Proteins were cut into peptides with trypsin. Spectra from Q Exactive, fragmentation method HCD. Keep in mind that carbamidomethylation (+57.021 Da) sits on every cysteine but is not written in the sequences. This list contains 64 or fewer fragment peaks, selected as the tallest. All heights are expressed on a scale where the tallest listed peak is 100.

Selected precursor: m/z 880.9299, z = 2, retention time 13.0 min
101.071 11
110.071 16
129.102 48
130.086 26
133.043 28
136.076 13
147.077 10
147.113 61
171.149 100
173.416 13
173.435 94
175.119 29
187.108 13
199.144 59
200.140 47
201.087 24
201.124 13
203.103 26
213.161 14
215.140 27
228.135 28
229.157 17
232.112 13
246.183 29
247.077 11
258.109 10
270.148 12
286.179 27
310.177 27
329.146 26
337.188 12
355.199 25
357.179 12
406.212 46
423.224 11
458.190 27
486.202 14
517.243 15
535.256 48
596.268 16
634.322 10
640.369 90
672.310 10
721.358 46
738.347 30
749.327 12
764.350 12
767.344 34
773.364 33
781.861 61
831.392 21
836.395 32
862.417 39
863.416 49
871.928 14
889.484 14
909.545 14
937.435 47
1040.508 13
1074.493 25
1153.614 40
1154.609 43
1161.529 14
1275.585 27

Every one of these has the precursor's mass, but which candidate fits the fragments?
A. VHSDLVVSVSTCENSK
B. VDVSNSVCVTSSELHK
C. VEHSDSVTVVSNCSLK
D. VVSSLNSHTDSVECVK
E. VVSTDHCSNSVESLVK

VVSSLNSHTDSVECVK, option D. A count of matched b and y ions gives 3 for A, 2 for B, 2 for C, 17 for D and 7 for E.

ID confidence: high
Assignments:
110.071  Imm-H
129.102  y1-H2O
130.086  y1-NH3
133.043  Imm-C(cam)
147.113  y1
171.149  a2
187.108  int(VS)
199.144  b2
200.140  int(LN-CO)
201.124  int(SL)
228.135  int(LN)
229.157  y2-NH3
246.183  y2
286.179  b3
355.199  b4-H2O
406.212  y3
517.243  y4-H2O
535.256  y4
634.322  y5
721.358  y6
738.347  y13++
749.327  b14-H2O++
781.861  y14++
831.392  y15++
836.395  y7
871.928  p-H2O++
937.435  y8
1040.508  b10
1074.493  y9
1161.529  y10
1275.585  y11